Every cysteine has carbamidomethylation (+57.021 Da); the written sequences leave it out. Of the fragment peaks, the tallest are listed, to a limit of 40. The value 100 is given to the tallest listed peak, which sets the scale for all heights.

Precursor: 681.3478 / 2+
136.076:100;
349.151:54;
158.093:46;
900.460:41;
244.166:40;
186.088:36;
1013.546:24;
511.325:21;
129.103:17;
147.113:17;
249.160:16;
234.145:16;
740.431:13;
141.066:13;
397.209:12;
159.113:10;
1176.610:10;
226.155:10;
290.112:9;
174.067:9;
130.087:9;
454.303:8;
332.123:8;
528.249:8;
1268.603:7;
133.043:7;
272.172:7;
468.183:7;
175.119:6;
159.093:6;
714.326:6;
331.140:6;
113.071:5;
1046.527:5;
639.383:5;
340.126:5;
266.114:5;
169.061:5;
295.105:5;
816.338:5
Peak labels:
ion	m/z
y1	147.113
y2	244.166
y4	454.303
y5	511.325
y6	639.383
y7	740.431
y8	900.460
y9	1013.546
y10	1176.610
b2	186.088
b3	349.151
y1-H2O	129.103
y1-NH3	130.087
y2-H2O	226.155
b2-NH3	169.061
b3-H2O	331.140
b3-NH3	332.123
a2	158.093
imm. C(cam)	133.043
imm. Y	136.076
Peptide candidates: {"NAYICTQGPLPK": 0.99}
Mods: only the fixed ones
Error: +0.1 ppm
Share of listed intensity explained: 75%
Bond coverage: 9 of 11
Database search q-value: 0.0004
Observed mass: 1360.681 Da

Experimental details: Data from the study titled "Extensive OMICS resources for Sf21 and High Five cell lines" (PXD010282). The study covers Spodoptera frugiperda and Trichoplusia ni. Conditions of this sample: strain: Sf21; material: cells; extract: tryptic peptides, high pH reversed-phase prefractionated; method: MaxQuant Andromeda peak list, HCD FTMS. enzyme=trypsin. The software merged each recognised isotope cluster into one peak at charge 1.